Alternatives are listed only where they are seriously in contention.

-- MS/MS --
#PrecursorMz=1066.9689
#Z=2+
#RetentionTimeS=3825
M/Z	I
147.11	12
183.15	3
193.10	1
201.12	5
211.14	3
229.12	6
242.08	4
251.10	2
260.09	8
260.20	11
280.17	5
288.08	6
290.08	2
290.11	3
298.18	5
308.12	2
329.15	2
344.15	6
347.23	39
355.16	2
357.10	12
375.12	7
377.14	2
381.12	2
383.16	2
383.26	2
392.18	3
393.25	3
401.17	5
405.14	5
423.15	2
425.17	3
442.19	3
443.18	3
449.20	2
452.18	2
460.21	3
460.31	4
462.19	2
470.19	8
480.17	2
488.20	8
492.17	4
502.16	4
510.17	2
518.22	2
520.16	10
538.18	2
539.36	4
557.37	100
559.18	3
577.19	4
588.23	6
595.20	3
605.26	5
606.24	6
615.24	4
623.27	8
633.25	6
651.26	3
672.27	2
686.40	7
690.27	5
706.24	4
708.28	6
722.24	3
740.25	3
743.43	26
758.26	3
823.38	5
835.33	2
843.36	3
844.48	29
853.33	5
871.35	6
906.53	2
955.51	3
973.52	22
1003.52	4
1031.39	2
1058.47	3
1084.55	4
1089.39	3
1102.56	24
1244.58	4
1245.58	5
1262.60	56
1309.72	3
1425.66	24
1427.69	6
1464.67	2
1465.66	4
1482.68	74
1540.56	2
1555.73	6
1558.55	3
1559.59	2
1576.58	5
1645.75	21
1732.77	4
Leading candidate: LDDGSYGYC[Carbamidomethyl]EETGEPISLK
Match probability: 0.99
Modified residues: carbamidomethylation on C9; Molecular formula: C91H137N21O36S; Calculated monoisotopic mass: 2131.9256 Da; Precursor error: -1.1 ppm; Bonds covered: 16 of 18; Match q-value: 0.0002; Protein match: RNA polymerase-binding transcription factor DksA (dksA, A0ABX6EEU5); Residues: 92-110; Order not fixed by the main ion series: L1-D2, G13-E14
What each peak is:
- 147.11: y1
- 183.15: int. PI-CO
- 201.12: a2
- 211.14: int. PI
- 229.12: b2
- 242.08: int. DGS-H2O
- 251.10: int. SY
- 260.09: int. DGS
- 260.20: y2
- 280.17: int. PIS-H2O
- 288.08: int. DDG
- 290.08: int. C[Carbamidomethyl]E
- 290.11: int. GSY-H2O
- 298.18: int. PIS
- 308.12: int. GSY
- 344.15: b3
- 347.23: y3
- 375.12: int. DDGS
- 381.12: int. GYC[Carbamidomethyl]
- 383.16: b4-H2O
- 401.17: b4
- 423.15: int. DGSY
- 460.21: a5
- 460.31: y4
- 470.19: b5-H2O
- 488.20: b5
- 539.36: y5-H2O
- 557.37: y5
- 623.27: a6
- 633.25: b6-H2O
- 651.26: b6
- 690.27: b7-H2O
- 708.28: b7
- 743.43: y7
- 823.38: y14²⁺
- 843.36: a8
- 844.48: y8
- 853.33: b8-H2O
- 871.35: b8
- 955.51: y9-H2O
- 973.52: y9
- 1031.39: b9
- 1084.55: y10-H2O
- 1102.56: y10
- 1244.58: y11-H2O
- 1245.58: y11-NH3
- 1262.60: y11
- 1425.66: y12
- 1464.67: y13-H2O
- 1465.66: y13-NH3
- 1482.68: y13
- 1558.55: b14-H2O
- 1576.58: b14
- 1645.75: y14
- 1732.77: y15

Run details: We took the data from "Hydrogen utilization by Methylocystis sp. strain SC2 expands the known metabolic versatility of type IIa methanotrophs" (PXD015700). Sample: Methylocystis hydrogenophila. Conditions of this sample: strain: SC2; material: cells. Protein digestion was performed with trypsin. The mass spectrometer used for acquisition was Q Exactive.